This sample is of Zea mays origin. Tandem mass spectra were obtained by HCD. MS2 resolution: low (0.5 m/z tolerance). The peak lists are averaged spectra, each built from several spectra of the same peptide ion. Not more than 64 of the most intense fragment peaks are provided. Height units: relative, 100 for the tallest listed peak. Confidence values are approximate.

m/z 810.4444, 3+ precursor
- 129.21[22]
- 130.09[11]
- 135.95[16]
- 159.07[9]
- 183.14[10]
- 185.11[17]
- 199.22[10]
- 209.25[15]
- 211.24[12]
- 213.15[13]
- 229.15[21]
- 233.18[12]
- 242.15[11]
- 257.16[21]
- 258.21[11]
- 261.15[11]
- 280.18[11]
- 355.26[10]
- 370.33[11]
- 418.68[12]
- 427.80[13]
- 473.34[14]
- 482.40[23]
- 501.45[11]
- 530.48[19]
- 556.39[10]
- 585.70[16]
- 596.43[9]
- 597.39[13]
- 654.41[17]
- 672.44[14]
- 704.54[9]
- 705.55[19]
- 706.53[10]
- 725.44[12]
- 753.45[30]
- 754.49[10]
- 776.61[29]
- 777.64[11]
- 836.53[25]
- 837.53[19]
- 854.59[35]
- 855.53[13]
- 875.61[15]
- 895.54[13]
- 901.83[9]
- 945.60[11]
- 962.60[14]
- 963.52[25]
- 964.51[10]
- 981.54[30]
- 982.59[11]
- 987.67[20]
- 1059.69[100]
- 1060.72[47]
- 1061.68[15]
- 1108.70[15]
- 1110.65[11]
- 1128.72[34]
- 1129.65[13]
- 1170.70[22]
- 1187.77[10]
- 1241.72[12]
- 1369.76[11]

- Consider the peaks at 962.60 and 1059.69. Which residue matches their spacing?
  Gap 97.09: proline (P), residue mass 97.05.

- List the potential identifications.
  1) AHASTEGVTKFLQPSVAGFLLQK | secure, 99%

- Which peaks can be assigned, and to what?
  1059.69: y10 | 1060.72: y10 isotope | 854.59: b9 | 981.54: y18^2 | 753.45: b8 | 776.61: y7 | 836.53: b9-H2O | 129.21: y1-H2O | 705.55: y6 | 530.48: y10^2 | 654.41: b7 | 209.25: b2 | 875.61: y8 | 962.60: y9 | 597.39: b6 | 427.80: b9^2 | 855.53: b9 isotope | 725.44: a8 or b14-H2O^2 | 280.18: b3 | 945.60: y9-NH3 | 370.33: y3-H2O | 777.64: y7 isotope | 501.45: y4 | 1187.77: y11 | 754.49: b8 isotope | 556.39: b11-H2O^2 | 706.53: y6 isotope

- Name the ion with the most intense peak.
  Peak at m/z 1059.69, assigned y10: the last 10 residues (PSVAGFLLQK), charge 1+.

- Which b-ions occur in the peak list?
  b2, b3, b6, b7, b8 and b9.

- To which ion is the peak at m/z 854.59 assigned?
  The annotation at m/z 854.59 is b9, which stands for the first 9 residues (AHASTEGVT), charge 1+.

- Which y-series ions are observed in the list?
  y4, y6, y7, y8, y9, y10, y11 and y18.